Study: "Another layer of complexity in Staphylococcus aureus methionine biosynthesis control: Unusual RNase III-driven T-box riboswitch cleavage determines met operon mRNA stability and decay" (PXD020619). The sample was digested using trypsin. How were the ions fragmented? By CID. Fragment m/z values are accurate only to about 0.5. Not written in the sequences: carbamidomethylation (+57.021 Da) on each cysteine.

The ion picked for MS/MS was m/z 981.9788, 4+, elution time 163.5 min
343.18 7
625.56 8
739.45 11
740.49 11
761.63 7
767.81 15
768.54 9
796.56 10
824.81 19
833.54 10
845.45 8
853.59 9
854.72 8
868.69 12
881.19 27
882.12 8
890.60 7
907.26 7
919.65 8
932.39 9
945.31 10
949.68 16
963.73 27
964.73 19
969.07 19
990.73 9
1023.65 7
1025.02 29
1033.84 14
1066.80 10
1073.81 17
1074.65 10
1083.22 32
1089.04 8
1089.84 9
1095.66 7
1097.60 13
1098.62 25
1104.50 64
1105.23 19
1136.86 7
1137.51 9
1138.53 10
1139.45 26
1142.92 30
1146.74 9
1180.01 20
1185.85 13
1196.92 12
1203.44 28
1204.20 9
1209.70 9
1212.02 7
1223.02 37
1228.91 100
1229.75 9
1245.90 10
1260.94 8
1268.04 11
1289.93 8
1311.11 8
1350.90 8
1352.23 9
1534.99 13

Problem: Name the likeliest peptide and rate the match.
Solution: LQEEDPTFHAHTDEETGQVIIGGMGELHLDILVDR(+10)
Certainty: near certain

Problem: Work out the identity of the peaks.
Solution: {"y(5)": 625.56, "y(6)": 740.49, "y(7)": 853.59, "y(8)": 990.73, "y(11)": 1289.93, "y(13)^2+": 739.45, "y(14)": 1534.99, "y(16)^2+": 881.19, "y(20)^2+": 1073.81, "y(24)^2+": 1311.11, "y(30)^3+": 1104.50, "y(31)^3+": 1142.92, "y(32)^3+": 1185.85, "y(33)^3+": 1228.91, "b(9)": 1097.60, "b(13)^2+": 761.63, "b(15)^2+": 890.60, "b(18)^2+": 1033.84, "b(19)^2+": 1083.22, "b(20)^2+": 1139.45, "a(3)": 343.18, "y(21)^2+ or b(31)^3+": 1138.53, "y(33)-18^3+ or y(33)-17^3+": 1223.02}

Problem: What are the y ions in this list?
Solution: y5, y6, y7, y8, y11, y13, y14, y16, y20, y24, y30, y31, y32 and y33.

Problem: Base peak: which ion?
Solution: The ion at m/z 1228.91 is y(33)^3+, corresponding to the last 33 residues (EEDPTFHAHTDEETGQVIIGGMGELHLDILVDR), charge 3+.

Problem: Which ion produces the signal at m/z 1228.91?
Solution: m/z 1228.91 = y(33)^3+; the last 33 residues (EEDPTFHAHTDEETGQVIIGGMGELHLDILVDR), charge 3+.